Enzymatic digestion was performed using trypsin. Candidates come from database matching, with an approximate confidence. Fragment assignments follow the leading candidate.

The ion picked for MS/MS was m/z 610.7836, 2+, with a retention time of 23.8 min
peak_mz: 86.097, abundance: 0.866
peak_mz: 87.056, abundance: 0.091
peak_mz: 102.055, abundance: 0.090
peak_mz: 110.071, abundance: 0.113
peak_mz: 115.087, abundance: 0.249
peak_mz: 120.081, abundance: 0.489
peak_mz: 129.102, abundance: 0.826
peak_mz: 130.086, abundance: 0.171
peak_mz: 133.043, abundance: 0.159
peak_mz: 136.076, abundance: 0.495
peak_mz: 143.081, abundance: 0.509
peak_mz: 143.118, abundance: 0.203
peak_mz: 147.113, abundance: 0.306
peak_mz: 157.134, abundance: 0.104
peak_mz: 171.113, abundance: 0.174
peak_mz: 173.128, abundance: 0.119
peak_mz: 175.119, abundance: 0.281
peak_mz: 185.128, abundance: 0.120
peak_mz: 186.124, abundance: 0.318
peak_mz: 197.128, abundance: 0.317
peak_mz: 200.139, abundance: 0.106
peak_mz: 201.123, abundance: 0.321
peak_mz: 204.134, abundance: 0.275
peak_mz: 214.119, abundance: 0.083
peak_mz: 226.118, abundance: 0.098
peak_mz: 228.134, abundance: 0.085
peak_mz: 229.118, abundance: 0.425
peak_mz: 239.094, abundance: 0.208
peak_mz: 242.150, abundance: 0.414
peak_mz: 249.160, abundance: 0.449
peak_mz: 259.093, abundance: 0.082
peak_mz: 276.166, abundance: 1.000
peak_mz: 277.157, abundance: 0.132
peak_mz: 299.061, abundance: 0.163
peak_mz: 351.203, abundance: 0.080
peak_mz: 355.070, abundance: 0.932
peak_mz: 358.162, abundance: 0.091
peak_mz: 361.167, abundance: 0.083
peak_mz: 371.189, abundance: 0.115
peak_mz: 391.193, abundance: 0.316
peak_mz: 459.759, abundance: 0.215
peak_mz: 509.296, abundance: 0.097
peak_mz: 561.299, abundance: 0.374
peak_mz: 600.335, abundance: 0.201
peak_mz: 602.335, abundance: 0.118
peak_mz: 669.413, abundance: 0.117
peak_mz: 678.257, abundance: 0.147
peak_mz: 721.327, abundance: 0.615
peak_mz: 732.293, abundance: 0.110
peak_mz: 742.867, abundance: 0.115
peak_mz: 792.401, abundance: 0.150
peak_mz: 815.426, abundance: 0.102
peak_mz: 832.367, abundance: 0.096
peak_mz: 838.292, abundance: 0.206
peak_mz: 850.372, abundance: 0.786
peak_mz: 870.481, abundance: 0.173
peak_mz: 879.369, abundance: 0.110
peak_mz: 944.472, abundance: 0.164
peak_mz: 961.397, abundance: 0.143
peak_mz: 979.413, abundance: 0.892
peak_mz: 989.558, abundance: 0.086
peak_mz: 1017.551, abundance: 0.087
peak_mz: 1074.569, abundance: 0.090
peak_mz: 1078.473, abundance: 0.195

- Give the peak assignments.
  y1 175.119 | y2 276.166 | y3 391.193 | y5 561.299 | y6 721.327 | y6++ 361.167 | y7 850.372 | y8 979.413 | y9 1078.473 | b2 143.081 | b3 242.150 | b4 371.189 | y7-H2O 832.367 | y8-H2O 961.397 | a2 115.087 | int(AV-CO) 143.118 | int(AV) 171.113 | int(VE-CO) 201.123 | int(VE) 229.118 | int(EE) 259.093 | int(VEE) 358.162 | imm(L/I) 86.097 | imm(E) 102.055 | imm(C(cam)) 133.043

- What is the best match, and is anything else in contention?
  AAVEEC[Carbamidomethyl]GIDTR
Conf.: near certain, 99%
Other contenders: none

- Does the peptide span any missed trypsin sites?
  No, none.